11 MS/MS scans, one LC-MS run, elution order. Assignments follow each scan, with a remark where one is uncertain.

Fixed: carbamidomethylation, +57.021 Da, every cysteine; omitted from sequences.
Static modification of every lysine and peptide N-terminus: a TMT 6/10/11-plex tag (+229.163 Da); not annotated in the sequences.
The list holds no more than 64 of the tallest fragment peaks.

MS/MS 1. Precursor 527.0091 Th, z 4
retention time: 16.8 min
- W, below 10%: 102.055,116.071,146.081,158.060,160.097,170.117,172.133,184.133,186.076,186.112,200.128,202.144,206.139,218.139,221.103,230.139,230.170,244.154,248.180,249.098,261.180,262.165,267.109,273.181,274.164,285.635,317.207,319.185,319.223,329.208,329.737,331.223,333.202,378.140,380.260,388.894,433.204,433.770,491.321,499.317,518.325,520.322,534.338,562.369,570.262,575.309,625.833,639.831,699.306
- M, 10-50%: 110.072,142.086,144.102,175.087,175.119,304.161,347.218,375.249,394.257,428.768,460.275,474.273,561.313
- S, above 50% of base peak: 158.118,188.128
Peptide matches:
1. AKECW[Oxidation]EQEHEER (fairly high, 90%)
PTMs: oxidation on W5; Matched intensity: 20%; Bond coverage: 10 of 11; Neutral mass: 2104.007 Da
Fragment ions:
E immonium: 102.06
H immonium: 110.07
y1: 175.12
cleaved tag: 230.17
y4++: 285.64
y2: 304.16
b2++: 329.74
b3++: 394.26
y3: 433.20
b4++: 474.27
y4: 570.26
b5++: 575.31
b6++: 639.83
y5: 699.31

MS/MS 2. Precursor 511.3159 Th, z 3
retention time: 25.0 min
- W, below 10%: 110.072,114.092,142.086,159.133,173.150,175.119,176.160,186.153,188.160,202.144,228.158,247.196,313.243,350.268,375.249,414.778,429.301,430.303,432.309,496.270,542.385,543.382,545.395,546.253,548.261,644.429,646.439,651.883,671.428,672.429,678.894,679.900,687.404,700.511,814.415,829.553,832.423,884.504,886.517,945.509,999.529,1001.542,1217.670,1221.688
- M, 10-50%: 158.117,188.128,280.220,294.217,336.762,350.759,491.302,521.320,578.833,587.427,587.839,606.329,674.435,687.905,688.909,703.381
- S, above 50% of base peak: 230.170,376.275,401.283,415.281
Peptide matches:
1. KLEPN[Deamidated]DK (high, 99%)
PTMs: deamidation on N5; Matched intensity: 52%; Bond coverage: 6 of 6; Neutral mass: 1530.926 Da
Fragment ions:
cleaved tag: 230.17
b1++: 294.22
b2++: 350.76
y1: 376.28
b3++: 415.28
y2: 491.30
b5++: 521.32
b6++: 578.83
b1: 587.43
y3: 606.33
b2: 700.51
y4: 703.38
y5-H2O: 814.42
b3: 829.55
y5: 832.42
y6: 945.51

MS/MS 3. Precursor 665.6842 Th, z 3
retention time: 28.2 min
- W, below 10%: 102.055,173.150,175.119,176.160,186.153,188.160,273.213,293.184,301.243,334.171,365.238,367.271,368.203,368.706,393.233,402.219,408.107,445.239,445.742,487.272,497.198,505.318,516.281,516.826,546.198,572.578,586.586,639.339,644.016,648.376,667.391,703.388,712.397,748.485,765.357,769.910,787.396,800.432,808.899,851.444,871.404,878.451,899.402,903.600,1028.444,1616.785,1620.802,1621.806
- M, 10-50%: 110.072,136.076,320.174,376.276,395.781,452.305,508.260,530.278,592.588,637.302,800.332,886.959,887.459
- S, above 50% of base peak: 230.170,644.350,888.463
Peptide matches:
1. YDEM[Dioxidation]VESM[Oxidation]KK (fairly high, 90%)
PTMs: dioxidation on M4 and oxidation on M8; Matched intensity: 43%; Bond coverage: 8 of 9; Neutral mass: 1994.031 Da
Fragment ions:
E immonium: 102.06
Y immonium: 136.08
cleaved tag: 230.17
a1: 365.24
y2++: 367.27
y1: 376.28
b1: 393.23
b2: 508.26
b3: 637.30
prec-CH4SO+++: 644.35
b4: 800.33
a5: 871.40
b5: 899.40
y4-CH4SO: 903.60
b6: 1028.44

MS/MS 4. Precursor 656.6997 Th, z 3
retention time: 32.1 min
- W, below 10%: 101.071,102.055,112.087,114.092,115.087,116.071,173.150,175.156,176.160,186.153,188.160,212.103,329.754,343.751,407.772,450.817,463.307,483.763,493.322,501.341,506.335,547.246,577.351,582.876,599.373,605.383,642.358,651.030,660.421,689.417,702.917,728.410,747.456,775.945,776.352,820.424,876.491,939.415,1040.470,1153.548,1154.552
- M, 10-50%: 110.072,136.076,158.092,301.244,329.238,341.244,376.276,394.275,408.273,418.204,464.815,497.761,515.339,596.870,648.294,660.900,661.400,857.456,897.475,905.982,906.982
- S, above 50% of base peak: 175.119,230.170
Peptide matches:
1. VKELVYQTEEDR isolated at M+1 (very low, 30%)
2. VKELVYQ[Deamidated]TEEDR (very low, 10%)
3. other (low, 60%)
Neutral mass: 1967.077 Da (M+1 peak)
Fragment ions (best match):
Q immonium: 101.07
E immonium: 102.06
R-NH3 immonium: 112.09
Y immonium: 136.08
y1-NH3: 158.09
y1: 175.12
cleaved tag: 230.17
a1: 301.24
b1: 329.24
b2++: 343.75
b3++: 408.27
b4++: 464.82

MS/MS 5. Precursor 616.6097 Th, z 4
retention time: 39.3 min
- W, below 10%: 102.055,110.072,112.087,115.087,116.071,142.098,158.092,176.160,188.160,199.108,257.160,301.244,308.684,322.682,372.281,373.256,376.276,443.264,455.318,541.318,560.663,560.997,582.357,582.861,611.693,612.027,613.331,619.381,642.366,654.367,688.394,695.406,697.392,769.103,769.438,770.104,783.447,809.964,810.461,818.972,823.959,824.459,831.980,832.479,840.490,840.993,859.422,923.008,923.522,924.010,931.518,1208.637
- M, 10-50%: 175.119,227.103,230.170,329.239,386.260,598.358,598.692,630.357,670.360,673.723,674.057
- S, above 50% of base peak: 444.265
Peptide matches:
1. VDPELPKPLRNDQEVVR isolated at M+1 (high, 99%)
PTMs: only the fixed ones; Matched intensity: 78%; Bond coverage: 10 of 16; Neutral mass: 2462.410 Da (M+1 peak)
Fragment ions:
E immonium: 102.06
R-NH3 immonium: 112.09
y1-NH3: 158.09
y1: 175.12
internal PE-CO: 199.11
internal PE: 227.10
cleaved tag: 230.17
y2-NH3: 257.16
a1: 301.24
b1: 329.24
y3: 373.26
b2: 444.27
internal PK: 455.32
b3: 541.32
y12+++: 560.66
y12+++ 13C: 561.00
y13+++: 598.36
y13+++ 13C: 598.69
b12+++: 611.69
b12+++ 13C: 612.03
y10++: 613.33
b7++: 619.38
y5: 630.36
a4: 642.37
b4: 670.36
y15+++: 673.72
y15+++ 13C: 674.06
b14+++: 697.39
b5: 783.45
y12-NH3++: 831.98
y12-NH3++ 13C: 832.48
y12++: 840.49
y12++ 13C: 840.99
y7: 859.42
y10-NH3: 1208.64

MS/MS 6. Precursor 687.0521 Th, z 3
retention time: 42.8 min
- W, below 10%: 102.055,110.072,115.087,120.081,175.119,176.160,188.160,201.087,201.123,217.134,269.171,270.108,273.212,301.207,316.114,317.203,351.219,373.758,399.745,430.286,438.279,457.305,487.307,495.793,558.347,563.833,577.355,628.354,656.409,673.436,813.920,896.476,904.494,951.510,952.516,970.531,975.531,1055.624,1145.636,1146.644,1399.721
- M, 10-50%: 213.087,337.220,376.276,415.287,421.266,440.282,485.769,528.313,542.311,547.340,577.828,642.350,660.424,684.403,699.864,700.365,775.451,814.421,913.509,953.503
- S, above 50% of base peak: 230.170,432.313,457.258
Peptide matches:
1. ARAEAQARAEAEAQK isolated at M+1 (medium, 75%)
2. other (very low, 25%)
Neutral mass: 2058.134 Da (M+1 peak)
Fragment ions:
E immonium: 102.06
cleaved tag: 230.17
a1: 273.21
b1: 301.21
y1: 376.28
b2-NH3: 440.28
b2: 457.31
y2-NH3: 487.31
b8++: 542.31
y3-NH3: 558.35
b9++: 577.83
b10++: 642.35
y5: 775.45
y6: 904.49
y7: 975.53

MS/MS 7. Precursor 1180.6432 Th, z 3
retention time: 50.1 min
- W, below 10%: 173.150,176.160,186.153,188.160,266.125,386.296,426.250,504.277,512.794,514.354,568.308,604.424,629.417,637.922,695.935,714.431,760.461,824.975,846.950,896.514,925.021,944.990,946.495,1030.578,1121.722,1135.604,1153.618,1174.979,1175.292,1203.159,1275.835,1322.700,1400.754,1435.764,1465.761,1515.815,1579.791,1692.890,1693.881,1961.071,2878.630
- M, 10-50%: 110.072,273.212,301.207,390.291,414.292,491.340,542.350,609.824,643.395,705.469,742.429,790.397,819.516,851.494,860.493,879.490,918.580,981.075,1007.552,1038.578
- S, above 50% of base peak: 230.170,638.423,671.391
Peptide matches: not identified
Neutral mass: 3538.908 Da

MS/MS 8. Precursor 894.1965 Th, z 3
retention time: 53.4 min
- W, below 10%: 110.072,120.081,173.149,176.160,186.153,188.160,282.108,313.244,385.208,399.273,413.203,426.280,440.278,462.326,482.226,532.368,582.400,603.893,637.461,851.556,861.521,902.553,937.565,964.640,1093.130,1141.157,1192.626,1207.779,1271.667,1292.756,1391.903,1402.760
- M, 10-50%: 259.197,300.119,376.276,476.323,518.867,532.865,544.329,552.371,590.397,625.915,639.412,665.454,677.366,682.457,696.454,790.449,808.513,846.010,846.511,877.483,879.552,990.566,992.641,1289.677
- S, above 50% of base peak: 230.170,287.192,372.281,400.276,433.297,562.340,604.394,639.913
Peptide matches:
1. GIPPKIE[Methyl]ALPSDISIDEGK (fairly high, 90%)
PTMs: methylation on E7; Matched intensity: 83%; Bond coverage: 15 of 18; Neutral mass: 2679.568 Da
Fragment ions:
cleaved tag: 230.17
a1: 259.20
internal PSD-H2O: 282.11
b1: 287.19
internal PSD: 300.12
a2: 372.28
y1: 376.28
b2: 400.28
internal LPSD: 413.20
y2: 433.30
b5++: 476.32
b6++: 532.87
y3-H2O: 544.33
internal PPK: 552.37
y3: 562.34
b7++: 604.39
b8++: 639.91
internal IPPK: 665.45
y4: 677.37
b9++: 696.45
y5: 790.45
internal PPKIE[Methyl]: 808.51
b12++: 846.01
b12++ 13C: 846.51
y6: 877.48
internal PPKIE[Methyl]A: 879.55
b13++: 902.55
y7: 990.57
y17++: 1141.16
y9: 1192.63
b7: 1207.78
y10-H2O: 1271.67
y10: 1289.68
b9: 1391.90
y11: 1402.76

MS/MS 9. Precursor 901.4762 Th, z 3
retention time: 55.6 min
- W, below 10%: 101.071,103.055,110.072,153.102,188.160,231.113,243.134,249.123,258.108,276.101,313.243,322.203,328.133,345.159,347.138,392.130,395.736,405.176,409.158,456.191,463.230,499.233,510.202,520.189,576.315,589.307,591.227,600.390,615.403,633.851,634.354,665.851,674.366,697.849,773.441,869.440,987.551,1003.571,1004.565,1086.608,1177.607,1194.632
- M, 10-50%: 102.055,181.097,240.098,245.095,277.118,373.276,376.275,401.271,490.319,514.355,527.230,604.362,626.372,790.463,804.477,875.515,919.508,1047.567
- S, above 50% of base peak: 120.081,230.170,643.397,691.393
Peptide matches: not identified
Neutral mass: 2701.407 Da

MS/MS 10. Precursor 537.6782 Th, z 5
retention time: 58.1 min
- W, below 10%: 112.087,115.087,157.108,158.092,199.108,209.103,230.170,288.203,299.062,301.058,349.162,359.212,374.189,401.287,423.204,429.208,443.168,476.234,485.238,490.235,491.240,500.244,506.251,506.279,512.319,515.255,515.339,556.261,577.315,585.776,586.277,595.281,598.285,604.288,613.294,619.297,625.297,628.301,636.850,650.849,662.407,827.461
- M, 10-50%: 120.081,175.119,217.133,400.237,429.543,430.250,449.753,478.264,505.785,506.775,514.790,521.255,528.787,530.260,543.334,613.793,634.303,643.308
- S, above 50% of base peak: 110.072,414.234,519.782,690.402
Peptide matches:
1. EAIFHAGTPFVPESFSGLELLR, carrying a calcium ion in place of two protons (+37.947 Da) at an undetermined site (fairly high, 90%)
Neutral mass: 2683.355 Da
Fragment ions:
H immonium: 110.07
R-NH3 immonium: 112.09
F immonium: 120.08
y1-H2O: 157.11
y1-NH3: 158.09
y1: 175.12
internal TP: 199.11
internal HA: 209.10
cleaved tag: 230.17
y2: 288.20
b1: 359.21
y3: 401.29
b5++: 414.23
b2: 430.25
b6++: 449.75
b7++: 478.26
a3: 515.34
b8-H2O++: 519.78
y9-H2O++: 521.26
b8++: 528.79
y9++: 530.26
b3: 543.33
b9++: 577.32
y10-H2O++: 585.78
y10-H2O++ 13C: 586.28
y11-H2O++: 634.30
y11++: 643.31
b10++: 650.85
a4: 662.41
b4: 690.40
b5: 827.46

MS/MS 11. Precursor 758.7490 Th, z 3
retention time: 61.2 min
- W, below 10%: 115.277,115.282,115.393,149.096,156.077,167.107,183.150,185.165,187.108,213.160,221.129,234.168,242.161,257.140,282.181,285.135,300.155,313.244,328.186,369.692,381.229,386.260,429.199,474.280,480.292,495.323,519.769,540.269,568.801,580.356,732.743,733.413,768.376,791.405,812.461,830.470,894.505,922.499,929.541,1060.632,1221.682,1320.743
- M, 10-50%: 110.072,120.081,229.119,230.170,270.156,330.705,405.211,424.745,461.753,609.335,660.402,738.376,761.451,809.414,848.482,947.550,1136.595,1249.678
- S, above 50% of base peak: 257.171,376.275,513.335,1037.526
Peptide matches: no reliable match
Neutral mass: 2273.225 Da

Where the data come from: The sample derives from Mus musculus. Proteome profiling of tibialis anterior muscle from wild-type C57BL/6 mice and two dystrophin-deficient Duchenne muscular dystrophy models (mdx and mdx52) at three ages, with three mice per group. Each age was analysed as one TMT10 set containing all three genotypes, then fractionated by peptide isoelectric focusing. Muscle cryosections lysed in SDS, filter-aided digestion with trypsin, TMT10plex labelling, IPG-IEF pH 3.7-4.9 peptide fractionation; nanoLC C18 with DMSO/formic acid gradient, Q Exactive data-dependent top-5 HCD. Experimental condition: strain: C57BL/6 background; material: tibialis anterior muscle; health: mixed: healthy and Duchenne muscular dystrophy models; multiplexed genotypes: wild type, mdx, mdx52 (3 mice each); fraction: IEF fraction 63. Digestion enzyme: trypsin. Fragmentation: HCD; instrument: Q Exactive.